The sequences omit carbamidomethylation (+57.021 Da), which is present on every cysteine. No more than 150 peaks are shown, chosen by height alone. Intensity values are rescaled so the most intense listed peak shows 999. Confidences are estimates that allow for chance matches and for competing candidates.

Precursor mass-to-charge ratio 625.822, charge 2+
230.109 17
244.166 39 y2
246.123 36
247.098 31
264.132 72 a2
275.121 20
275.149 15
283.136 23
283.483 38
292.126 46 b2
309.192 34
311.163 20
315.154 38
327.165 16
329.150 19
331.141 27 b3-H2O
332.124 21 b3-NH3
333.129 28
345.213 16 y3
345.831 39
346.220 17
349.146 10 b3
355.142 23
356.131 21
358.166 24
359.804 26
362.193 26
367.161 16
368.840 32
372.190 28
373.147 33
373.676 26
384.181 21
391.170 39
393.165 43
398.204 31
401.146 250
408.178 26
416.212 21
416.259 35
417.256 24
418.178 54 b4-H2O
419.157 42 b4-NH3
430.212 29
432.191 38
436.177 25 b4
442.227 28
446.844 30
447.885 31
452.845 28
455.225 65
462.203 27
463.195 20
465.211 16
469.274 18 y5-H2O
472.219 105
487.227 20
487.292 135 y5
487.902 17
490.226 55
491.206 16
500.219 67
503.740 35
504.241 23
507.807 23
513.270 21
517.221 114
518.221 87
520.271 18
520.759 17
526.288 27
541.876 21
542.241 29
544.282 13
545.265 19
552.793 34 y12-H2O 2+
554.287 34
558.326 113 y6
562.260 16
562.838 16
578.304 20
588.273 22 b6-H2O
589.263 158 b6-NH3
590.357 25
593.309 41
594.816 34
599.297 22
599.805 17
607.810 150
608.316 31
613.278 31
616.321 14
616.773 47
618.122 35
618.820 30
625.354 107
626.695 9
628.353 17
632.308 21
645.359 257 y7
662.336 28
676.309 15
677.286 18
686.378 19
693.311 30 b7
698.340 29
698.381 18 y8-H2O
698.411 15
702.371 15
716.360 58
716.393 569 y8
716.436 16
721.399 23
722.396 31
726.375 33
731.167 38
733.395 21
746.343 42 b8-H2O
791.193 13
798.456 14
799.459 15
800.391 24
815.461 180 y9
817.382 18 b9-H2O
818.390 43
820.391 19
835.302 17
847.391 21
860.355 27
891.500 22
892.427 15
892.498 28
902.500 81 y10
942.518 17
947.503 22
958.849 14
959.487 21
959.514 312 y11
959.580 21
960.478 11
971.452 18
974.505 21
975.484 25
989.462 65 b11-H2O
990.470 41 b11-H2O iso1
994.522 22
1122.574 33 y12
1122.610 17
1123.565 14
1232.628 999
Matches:
1) QYGSVASAAATPK 99%
Intensity explained: 34% | Cleavages seen: 10 of 12 | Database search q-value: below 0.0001 | Taxon: Caulobacter vibrioides | Precursor neutral mass: 1249.629 Da | Order taken from the database: P12-K13

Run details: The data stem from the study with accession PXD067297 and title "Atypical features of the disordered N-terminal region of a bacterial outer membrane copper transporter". The sample is from Caulobacter vibrioides NA1000. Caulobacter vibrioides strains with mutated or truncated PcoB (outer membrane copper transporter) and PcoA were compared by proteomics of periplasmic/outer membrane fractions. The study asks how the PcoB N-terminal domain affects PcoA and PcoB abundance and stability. Recorded for this sample: strain: NA1000; medium: PYE. Proteolytic enzyme: trypsin. The instrument in this experiment was timsTOF Pro.